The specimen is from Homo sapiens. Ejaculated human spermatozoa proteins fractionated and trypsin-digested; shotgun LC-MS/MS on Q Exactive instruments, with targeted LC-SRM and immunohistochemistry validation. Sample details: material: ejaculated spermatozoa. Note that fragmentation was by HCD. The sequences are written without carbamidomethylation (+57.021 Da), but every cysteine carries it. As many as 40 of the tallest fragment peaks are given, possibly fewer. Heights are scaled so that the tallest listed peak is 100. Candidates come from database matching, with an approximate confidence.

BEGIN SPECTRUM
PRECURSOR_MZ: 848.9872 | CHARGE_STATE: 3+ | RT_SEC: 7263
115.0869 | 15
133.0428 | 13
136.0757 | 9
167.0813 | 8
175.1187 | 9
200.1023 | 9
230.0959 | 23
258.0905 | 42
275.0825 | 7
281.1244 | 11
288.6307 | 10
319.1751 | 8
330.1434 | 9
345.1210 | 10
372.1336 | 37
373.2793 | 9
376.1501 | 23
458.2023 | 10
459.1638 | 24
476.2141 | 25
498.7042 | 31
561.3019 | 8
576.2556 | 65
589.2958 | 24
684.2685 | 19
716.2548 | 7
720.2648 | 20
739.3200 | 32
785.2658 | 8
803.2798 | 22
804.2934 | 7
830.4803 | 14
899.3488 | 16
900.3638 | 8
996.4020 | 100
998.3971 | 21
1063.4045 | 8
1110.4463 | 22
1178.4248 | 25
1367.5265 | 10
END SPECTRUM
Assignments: 175.1187 (y1), 319.1751 (y3), 576.2556 (y5), 288.6307 (y5^2), 739.3200 (y6), 899.3488 (y7), 996.4020 (y8), 498.7042 (y8^2), 1110.4463 (y9), 1367.5265 (y11), 684.2685 (y11^2), 345.1210 (b3), 459.1638 (b4), 716.2548 (b6), 803.2798 (b7), 1063.4045 (b9), 1178.4248 (b10), 167.0813 (b2-H2O), 785.2658 (b7-H2O), 230.0959 (int. PC-CO), 258.0905 (int. PC), 275.0825 (int. CN), 372.1336 (int. PCN), 376.1501 (int. PYD), 720.2648 (int. PCSPYD), 133.0428 (immonium C(cam)), 136.0757 (immonium Y)
Suggested sequence: SPCNPCSPYDPCNPCYPCGSR
P(correct): 99%
Lower-ranked matches: none close
Monoisotopic mass: 2543.9385 Da | Precursor error: +0.5 ppm | Source protein: Outer dense fiber protein 1 (ODF1, Q14990) | Protein positions: 222-242 | Measured neutral mass: 2543.940 Da | Residues the ladder does not order: S1-C3, P5-C6, P8-Y9, P11-C12, P17-C18, G19-S20